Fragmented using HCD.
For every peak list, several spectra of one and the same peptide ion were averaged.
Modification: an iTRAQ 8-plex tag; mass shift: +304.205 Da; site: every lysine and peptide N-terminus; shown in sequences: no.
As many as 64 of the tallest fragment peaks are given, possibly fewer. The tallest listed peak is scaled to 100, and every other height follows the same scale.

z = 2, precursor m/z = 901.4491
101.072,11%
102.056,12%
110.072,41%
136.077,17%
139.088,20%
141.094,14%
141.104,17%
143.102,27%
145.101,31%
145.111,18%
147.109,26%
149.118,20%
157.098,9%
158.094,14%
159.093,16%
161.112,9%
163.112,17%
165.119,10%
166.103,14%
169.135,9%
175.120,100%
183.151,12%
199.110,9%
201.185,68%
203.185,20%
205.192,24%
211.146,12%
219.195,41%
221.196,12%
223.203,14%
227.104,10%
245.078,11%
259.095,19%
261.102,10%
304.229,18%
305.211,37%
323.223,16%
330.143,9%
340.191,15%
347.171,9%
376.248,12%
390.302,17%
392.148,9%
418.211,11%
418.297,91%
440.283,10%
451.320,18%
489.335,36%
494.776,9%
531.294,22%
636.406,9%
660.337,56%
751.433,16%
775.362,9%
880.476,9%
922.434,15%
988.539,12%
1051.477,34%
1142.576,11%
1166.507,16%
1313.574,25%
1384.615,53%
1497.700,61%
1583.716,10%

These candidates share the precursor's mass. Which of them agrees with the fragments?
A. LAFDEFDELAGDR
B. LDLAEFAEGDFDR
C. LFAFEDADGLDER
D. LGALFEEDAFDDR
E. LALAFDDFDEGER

Option A: LAFDEFDELAGDR. The counts of b and y ions that match are 17 for A, 3 for B, 6 for C, 3 for D and 5 for E.

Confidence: 99%
Identified fragments:
m/z 175.120: y1
m/z 418.297: b1
m/z 660.337: y6
m/z 1384.615: y12
m/z 305.211: intact tag
m/z 489.335: b2
m/z 1051.477: y9
m/z 1313.574: y11
m/z 531.294: y5
m/z 390.302: a1
m/z 751.433: b4
m/z 1166.507: y10
m/z 922.434: y8
m/z 158.094: y1-NH3
m/z 102.056: immonium E
m/z 245.078: internal DE
m/z 418.211: y4
m/z 1142.576: b7
m/z 347.171: y3
m/z 880.476: b5
m/z 330.143: y3-NH3
m/z 636.406: b3
m/z 392.148: internal FDE
m/z 775.362: y7